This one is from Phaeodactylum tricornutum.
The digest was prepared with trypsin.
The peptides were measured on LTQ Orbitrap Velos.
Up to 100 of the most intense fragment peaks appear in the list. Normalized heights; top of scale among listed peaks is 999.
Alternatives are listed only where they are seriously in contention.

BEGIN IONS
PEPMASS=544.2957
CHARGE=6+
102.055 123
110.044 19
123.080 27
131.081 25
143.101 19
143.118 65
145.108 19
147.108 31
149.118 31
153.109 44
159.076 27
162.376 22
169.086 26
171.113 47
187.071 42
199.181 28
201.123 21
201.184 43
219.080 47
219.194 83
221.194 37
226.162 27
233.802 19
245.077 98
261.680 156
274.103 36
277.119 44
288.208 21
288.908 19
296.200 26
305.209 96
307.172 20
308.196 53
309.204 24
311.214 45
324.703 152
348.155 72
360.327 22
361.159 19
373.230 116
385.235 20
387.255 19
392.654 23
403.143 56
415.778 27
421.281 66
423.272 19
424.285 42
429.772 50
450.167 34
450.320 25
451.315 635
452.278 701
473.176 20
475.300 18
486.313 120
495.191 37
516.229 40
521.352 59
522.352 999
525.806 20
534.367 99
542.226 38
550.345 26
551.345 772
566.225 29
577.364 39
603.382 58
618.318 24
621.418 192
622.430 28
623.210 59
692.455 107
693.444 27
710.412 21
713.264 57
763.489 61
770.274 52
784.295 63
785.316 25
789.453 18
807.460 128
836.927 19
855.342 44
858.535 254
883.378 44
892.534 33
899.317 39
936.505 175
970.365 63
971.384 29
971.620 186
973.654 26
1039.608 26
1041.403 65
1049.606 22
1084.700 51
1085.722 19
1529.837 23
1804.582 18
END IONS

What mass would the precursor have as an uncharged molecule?
In daltons, 3259.731, from (m/z − 1.00728) × 6.

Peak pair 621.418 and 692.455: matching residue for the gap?
Subtraction gives 71.037, which matches the residue mass of alanine (A) (71.037).

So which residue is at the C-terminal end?
Lysine (K)

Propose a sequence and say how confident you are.
(itraq8)-FVPPLIISADEIDAAM(ox)AM(ox)FEAAVAK(itraq8)
Estimated confidence: 0.99

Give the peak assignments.
y1: 451.315
y1²⁺: 226.162
y2: 522.352
y2²⁺: 261.680
y3: 621.418
y3²⁺: 311.214
y4: 692.455
y5: 763.489
y6: 892.534
y7: 1039.608
b1: 452.278
b2: 551.345
b5: 858.535
b6: 971.620
b7: 1084.700
a1: 424.285
SA-CO internal: 131.081
AV-CO internal: 143.118
SA internal: 159.076
AV internal: 171.113
AD internal: 187.071
IS internal: 201.123
AM(ox) internal: 219.080
DE internal: 245.077
SAD internal: 274.103
FE internal: 277.119
PPL internal: 308.196
FEA internal: 348.155
SADE internal: 403.143
PPLI internal: 421.281
AM(ox)FE internal: 495.191
immonium E: 102.055
intact tag: 305.209

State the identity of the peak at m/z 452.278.
Identity of m/z 452.278: b1 - the first residue (F), charge 1+.

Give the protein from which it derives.
acetylornithine transaminase (PHATRDRAFT_50577, B7GEJ6), residues 442 to 466.